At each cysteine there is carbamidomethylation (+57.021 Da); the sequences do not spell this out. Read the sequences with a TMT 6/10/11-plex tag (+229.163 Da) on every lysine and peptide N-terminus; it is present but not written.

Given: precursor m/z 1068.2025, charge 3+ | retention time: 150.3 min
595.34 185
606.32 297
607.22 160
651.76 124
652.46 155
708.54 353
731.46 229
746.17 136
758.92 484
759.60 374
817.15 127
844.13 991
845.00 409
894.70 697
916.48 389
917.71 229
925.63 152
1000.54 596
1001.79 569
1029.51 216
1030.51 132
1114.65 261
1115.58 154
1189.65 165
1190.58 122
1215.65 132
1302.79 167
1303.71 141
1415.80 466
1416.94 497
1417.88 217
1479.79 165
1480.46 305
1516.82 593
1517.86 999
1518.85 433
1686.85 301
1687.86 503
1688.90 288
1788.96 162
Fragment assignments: 595.34 is b9 2+, 708.54 is b11 2+, 731.46 is y7, 758.92 is b12 2+, 844.13 is y16 2+, 894.70 is y17 2+, 916.48 is b7, 1000.54 is y10, 1029.51 is b8, 1030.51 is b8 iso1, 1114.65 is y11, 1115.58 is y11 iso1, 1189.65 is b9, 1190.58 is b9 iso1, 1215.65 is y12, 1302.79 is b10, 1303.71 is b10 iso1, 1415.80 is b11, 1416.94 is b11 iso1, 1516.82 is b12, 1686.85 is y16
Match: DANTDAVLCILTPQDMTNPTATAEAIAR
Conf.: probable, 90%
Monoisotopic mass: 3201.5849 Da | Precursor error: +0.3 ppm | Backbone bonds with an ion: 10 of 27 | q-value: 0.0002 | Protein's organism: Paratrimastix pyriformis | Order taken from the database: D1-V7, P13-M16, P19-A21, T22-R28

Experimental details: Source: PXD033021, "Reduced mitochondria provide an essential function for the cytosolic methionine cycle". Material from Paratrimastix pyriformis was analysed. The digestion used trypsin. Instrument: Orbitrap Fusion (fragmentation by CID). Fragment m/z values are accurate only to about 0.5.